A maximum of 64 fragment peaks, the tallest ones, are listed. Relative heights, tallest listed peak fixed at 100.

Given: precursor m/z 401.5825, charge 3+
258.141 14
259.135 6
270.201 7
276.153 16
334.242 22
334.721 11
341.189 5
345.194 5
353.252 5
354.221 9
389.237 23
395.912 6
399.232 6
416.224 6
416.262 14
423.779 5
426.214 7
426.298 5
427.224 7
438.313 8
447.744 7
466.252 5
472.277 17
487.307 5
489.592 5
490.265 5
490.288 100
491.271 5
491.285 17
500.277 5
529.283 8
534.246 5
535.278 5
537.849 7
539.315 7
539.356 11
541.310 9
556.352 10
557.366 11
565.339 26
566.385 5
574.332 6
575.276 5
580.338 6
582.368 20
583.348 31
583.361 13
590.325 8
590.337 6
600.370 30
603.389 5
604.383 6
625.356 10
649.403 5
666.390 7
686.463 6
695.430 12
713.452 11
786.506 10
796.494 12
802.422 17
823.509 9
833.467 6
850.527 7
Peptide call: KKLETITIEK - 0.99
Precursor mass error: -2.1 ppm
Intensity explained: 41%
Bonds covered: 5 of 9
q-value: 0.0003
Marked peaks: y2-H2O = 258.14, y2 = 276.15, b3-NH3 = 353.25, y3 = 389.24, precursor-NH3^3 = 395.91, y4-H2O = 472.28, y4 = 490.29, b5-H2O = 582.37, b5-NH3 = 583.35, b5 = 600.37, b6 = 713.45, b7-H2O = 796.49, y7 = 833.47

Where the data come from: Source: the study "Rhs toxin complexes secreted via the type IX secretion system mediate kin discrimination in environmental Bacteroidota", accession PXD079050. The sample comes from Chryseobacterium nematophagum. Recorded for this sample: material: culture supernatant (secreted proteins); time: overnight culture; extract: TCA precipitation. The proteins underwent trypsin digestion. Data acquired on timsTOF HT.